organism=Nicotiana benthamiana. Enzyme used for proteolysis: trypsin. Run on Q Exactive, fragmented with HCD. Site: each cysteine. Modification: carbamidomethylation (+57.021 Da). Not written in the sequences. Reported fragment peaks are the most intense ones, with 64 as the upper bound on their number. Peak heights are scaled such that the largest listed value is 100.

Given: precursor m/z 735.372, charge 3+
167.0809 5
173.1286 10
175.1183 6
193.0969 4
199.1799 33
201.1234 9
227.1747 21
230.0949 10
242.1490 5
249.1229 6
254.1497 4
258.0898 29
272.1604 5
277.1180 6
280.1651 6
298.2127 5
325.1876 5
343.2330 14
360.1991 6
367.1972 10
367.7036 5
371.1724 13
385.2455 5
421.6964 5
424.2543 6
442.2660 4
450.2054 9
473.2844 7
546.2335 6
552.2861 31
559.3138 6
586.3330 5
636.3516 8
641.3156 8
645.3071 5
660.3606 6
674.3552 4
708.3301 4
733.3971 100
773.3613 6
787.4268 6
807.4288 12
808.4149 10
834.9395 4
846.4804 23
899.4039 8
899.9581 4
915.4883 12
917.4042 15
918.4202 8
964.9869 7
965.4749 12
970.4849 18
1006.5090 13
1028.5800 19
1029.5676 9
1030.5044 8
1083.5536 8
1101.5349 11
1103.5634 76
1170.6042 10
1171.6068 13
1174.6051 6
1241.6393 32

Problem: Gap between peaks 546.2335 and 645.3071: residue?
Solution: It works out to 99.0736, which fits valine (V) (residue mass 99.0684).

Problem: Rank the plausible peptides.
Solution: LSCGQVQSGLAPCLPYLQGR (99%)

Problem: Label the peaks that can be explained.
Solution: 175.1183 (y1+), 360.1991 (y3+), 473.2844 (y4+), 636.3516 (y5+), 733.3971 (y6+), 367.1972 (y6++), 846.4804 (y7+), 1006.5090 (y8+), 1103.5634 (y9+), 552.2861 (y9++), 1174.6051 (y10+), 201.1234 (b2+), 546.2335 (b5+), 645.3071 (b6+), 773.3613 (b7+), 917.4042 (b9+), 1030.5044 (b10+), 1101.5349 (b11+), 899.4039 (b9-H2O+), 173.1286 (a2+), 230.0949 (internal PC-CO), 242.1490 (internal LQ), 258.0898 (internal PC), 371.1724 (internal PCL)

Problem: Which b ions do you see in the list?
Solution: b2, b5, b6, b7, b9, b10 and b11.

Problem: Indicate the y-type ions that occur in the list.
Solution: y1, y3, y4, y5, y6, y7, y8, y9 and y10.

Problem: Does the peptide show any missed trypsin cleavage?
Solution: Zero missed sites.

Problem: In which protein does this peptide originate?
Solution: Non-specific lipid-transfer protein 2 (Q03461, Nicotiana tabacum), residues 25 to 44; the same sequence is also encoded elsewhere (other genes: 7).